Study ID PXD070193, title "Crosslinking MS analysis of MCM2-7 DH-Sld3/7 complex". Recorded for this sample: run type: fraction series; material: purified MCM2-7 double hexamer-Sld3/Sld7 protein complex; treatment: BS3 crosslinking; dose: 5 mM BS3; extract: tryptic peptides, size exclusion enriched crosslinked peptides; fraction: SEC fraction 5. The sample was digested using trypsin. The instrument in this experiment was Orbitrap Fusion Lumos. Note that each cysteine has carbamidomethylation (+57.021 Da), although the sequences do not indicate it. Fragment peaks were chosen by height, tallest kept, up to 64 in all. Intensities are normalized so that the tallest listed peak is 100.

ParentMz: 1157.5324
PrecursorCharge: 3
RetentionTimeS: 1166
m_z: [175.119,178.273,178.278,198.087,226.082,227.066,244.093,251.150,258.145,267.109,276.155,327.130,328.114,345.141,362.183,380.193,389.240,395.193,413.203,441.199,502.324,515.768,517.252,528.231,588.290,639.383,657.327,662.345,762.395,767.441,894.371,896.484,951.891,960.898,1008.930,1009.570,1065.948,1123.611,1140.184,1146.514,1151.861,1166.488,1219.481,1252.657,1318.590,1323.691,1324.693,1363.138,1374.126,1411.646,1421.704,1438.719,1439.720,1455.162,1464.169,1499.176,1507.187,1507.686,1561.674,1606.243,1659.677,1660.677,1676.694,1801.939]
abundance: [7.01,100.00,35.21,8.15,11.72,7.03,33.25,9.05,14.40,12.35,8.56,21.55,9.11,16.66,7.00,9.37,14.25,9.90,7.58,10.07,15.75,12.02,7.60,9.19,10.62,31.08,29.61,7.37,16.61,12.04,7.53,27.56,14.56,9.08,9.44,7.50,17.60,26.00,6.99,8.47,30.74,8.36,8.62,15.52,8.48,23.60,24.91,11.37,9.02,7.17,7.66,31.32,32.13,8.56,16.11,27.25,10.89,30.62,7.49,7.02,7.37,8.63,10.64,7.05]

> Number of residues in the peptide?
Residue count: 30.

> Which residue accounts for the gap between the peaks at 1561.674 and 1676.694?
A residue mass of 115.027, that of aspartate (D), matches the observed gap of 115.020.

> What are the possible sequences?
QDTLSSDATRNENEDENLDAENIEQHLLEK
Posterior probability: 0.99
Also possible: nothing close

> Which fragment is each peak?
244.093: b2+
1439.720: y12+ isotope
1438.719: y12+
639.383: y5+
1151.861: prec-NH3+++
1507.686: y26++ isotope
896.484: y7+
1123.611: y9+
1324.693: y11+ isotope
1323.691: y11+
327.130: b3-H2O+
1065.948: b19-NH3++
345.141: b3+
502.324: y4+
1252.657: y10+
951.891: b17-NH3++
258.145: y2-H2O+
389.240: y3+
767.441: y6+
226.082: b2-H2O+
1507.187: y26++
1676.694: b15+
441.199: b4-NH3+
528.231: b5-NH3+
328.114: b3-NH3+
251.150: int. HL
1660.677: b15-NH3+ isotope
1455.162: y25-NH3++
276.155: y2+
1318.590: b12+
1421.704: y12-NH3+
894.371: b16-H2O++
1009.570: y8+
1561.674: b14+
662.345: y11++
1659.677: b15-NH3+
1411.646: y24-NH3++
227.066: b2-NH3+

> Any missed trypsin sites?
The count is 1, after R10.

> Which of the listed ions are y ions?
y2, y3, y4, y5, y6, y7, y8, y9, y10, y11, y12 and y26.

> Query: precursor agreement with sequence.
With a calculated m/z of 1157.5312, the error comes to +1.1 ppm.